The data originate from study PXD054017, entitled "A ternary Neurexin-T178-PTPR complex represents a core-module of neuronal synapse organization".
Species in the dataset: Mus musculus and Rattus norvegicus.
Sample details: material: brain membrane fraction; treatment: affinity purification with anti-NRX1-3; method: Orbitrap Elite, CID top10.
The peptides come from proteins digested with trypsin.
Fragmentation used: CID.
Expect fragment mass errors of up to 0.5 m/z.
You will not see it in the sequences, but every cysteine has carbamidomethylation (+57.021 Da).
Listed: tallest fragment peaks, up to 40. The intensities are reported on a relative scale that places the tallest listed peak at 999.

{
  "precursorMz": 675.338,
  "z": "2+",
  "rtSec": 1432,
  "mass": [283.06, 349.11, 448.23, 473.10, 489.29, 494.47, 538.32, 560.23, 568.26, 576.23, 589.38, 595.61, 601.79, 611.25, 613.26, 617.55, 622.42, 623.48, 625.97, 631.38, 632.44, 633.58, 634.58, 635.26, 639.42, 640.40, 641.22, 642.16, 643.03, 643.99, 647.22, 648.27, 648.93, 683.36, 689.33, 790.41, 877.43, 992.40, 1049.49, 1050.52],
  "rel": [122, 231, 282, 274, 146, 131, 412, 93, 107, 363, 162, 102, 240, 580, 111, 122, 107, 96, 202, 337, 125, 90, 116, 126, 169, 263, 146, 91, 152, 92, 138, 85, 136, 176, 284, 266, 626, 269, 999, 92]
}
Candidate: (+27.99)-SGKGDSTLQVSSR
Match confidence: about even, 55%
Not ruled out: S(+27.99)GKGDSTLQVSSR [less likely, 30%]
The fragments leave the site open.
Protein match: Protein LYRIC (Mtdh, Q80WJ7)
Peak annotations, taking the likeliest candidate: 1049.49 = y10; 877.43 = y8; 576.23 = y5; 689.33 = y6; 448.23 = y4; 473.10 = b5; 992.40 = y9; 790.41 = y7; 349.11 = y3; 589.38 = y11++; 283.06 = b3-H2O; 560.23 = b6; 1050.52 = y10 13C